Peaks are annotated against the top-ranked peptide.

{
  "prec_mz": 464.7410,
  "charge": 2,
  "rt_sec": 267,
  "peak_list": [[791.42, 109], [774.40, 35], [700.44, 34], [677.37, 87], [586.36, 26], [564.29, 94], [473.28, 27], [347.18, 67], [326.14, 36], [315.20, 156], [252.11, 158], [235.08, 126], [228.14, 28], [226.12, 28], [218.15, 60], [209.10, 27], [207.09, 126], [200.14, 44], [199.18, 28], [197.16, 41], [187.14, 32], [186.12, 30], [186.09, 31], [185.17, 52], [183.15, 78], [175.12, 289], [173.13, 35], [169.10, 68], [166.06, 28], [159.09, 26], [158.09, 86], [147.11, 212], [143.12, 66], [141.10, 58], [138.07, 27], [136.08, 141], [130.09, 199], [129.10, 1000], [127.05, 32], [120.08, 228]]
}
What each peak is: 175.12 -> y1+ +R, 564.29 -> y5+, 677.37 -> y6+ +L, 791.42 -> y7+ +N, 252.11 -> b2+ +HN, 158.09 -> y1-NH3+, 235.08 -> b2-NH3+, 347.18 -> b3-H2O+, 120.08 -> imm F
Candidate peptides:
#1 HNLGFGQR, confident
Calculated monoisotopic mass: 927.4675 Da | Error: -0.1 ppm | Share of listed intensity explained: 31% | Backbone bonds with an ion: 4 of 7 | Observed mass: 927.467 Da | Residues whose order the peaks leave open: G4-Q7

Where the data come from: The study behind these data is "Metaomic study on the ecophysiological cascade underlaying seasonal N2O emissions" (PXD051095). Recorded for this sample: organism: wastewater treatment plant microbial community; extract: total protein, tryptic peptides. The proteins underwent trypsin digestion. Data were collected with HCD fragmentation on Q Exactive Plus.